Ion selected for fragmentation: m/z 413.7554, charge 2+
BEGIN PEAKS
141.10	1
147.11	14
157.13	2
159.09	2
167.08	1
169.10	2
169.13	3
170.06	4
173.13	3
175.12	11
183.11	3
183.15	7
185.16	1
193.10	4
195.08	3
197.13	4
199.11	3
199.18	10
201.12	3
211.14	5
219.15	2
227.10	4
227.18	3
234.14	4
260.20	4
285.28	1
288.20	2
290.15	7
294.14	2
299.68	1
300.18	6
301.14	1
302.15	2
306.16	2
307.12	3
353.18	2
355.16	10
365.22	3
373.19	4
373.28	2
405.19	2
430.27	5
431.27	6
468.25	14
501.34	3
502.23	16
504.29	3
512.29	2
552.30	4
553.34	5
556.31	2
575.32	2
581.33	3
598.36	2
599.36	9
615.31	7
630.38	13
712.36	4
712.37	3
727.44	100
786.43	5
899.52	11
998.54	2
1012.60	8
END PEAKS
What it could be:
  VPEQLLK - 0.99
Modifications: none; Mass error: +0.3 ppm; Bonds covered: 6 of 6; Species: Mus musculus; Observed mass: 825.496 Da
Assignments: 147.11 is y1 +K, 260.20 is y2 +L, 373.28 is y3 +L, 501.34 is y4 +Q, 630.38 is y5 +E, 727.44 is y6 +P, 197.13 is b2 +VP, 169.13 is a2, 355.16 is int(PEQ), 468.25 is int(PEQL), 581.33 is int(PEQLL)

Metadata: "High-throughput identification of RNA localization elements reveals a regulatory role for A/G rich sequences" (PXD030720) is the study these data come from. organism=Mus musculus. Sample conditions: material: RNA pull-down eluate from differentiated neuronal cell lysate; extract: desthiobiotinylated RNA affinity purification. The enzyme used for digestion was trypsin. The instrument in this experiment was Q Exactive HF. Where isotope peaks gave a fragment's charge, it was converted to its singly charged m/z.